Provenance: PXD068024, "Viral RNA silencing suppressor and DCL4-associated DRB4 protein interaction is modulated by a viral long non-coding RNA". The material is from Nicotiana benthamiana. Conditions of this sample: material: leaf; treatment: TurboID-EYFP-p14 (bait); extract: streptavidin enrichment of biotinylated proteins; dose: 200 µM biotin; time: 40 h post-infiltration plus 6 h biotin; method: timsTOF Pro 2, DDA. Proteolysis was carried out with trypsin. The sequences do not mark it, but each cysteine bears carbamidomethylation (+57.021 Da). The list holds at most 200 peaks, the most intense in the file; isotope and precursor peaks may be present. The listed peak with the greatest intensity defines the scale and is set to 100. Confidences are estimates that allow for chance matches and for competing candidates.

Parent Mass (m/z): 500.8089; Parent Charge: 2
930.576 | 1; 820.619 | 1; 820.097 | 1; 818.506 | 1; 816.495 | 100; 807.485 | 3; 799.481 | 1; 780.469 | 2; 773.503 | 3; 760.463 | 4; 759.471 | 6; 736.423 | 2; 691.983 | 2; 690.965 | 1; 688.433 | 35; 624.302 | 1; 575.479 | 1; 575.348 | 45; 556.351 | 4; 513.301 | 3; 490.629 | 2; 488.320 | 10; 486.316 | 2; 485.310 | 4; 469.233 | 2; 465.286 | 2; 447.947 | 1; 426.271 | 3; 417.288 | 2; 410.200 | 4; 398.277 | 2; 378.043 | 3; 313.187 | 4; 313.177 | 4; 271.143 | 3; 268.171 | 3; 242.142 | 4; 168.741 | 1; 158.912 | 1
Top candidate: ALGAISSLIR
ID confidence: 0.99
Close rivals: nothing close
Calculated mass: 999.6077 Da; Intensity explained: 80%; Cleavages seen: 6 of 9; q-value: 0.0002; Measured neutral mass: 999.603 Da; Stretches of unproven order: S7-R10
What each peak is: 816.495 y8; 575.348 y5; 688.433 y6; 488.320 y4; 759.471 y7; 485.310 a6; 313.187 b4; 513.301 b6; 426.271 b5; 398.277 a5; 486.316 a6 M+1; 465.286 y9 2+